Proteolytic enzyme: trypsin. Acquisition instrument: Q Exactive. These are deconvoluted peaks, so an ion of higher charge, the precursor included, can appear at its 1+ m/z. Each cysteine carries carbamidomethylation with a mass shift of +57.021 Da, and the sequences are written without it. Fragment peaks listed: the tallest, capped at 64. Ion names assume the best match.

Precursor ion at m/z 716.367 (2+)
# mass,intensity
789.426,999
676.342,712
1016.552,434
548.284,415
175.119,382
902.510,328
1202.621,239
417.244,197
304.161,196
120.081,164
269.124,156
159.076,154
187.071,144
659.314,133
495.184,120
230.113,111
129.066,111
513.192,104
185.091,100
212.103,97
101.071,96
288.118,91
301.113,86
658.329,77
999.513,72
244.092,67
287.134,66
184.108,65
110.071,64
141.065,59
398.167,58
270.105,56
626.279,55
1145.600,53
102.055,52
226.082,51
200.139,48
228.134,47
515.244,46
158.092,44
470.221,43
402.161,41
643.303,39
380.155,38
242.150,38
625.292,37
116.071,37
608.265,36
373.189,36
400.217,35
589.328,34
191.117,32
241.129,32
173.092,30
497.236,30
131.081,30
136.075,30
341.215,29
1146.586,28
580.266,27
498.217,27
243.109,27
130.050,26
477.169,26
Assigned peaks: 175.119 = y1+ +R, 304.161 = y2+ +E, 417.244 = y3+ +L, 548.284 = y4+ +M, 676.342 = y5+ +Q, 789.426 = y6+ +L, 902.510 = y7+ +L, 1016.552 = y8+ +N, 1145.600 = y9+ +E, 1202.621 = y10+ +G, 129.066 = b2+ +GA, 230.113 = b3+ +T, 287.134 = b4+ +G, 643.303 = b7+ +ENL, 158.092 = y1-NH3+, 400.217 = y3-NH3+, 658.329 = y5-H2O+, 659.314 = y5-NH3+, 212.103 = b3-H2O+, 269.124 = b4-H2O+, 398.167 = b5-H2O+, 513.192 = b6-NH3+, 625.292 = b7-H2O+, 626.279 = b7-NH3+, 101.071 = a2+, 131.081 = internal TG-CO, 141.065 = internal TG-H2O, 159.076 = internal TG, 173.092 = internal AT, 187.071 = internal GE, 200.139 = internal NL-CO, 226.082 = internal EN-H2O, 228.134 = internal NL, 242.150 = internal LQ, 244.092 = internal EN, 270.105 = internal TGE-H2O, 288.118 = internal TGE, 301.113 = internal GEN, 341.215 = internal NLL, 373.189 = internal LQM, 402.161 = internal TGEN, 102.055 = immonium E
Rank 1: GATGENLLQMLER
Probability correct: 0.99
PTMs: none; Chemical formula: C59H102N18O21S; Monoisotopic mass: 1430.7188 Da; Backbone bonds with an ion: 11 of 12; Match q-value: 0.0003; Measured neutral mass: 1430.719 Da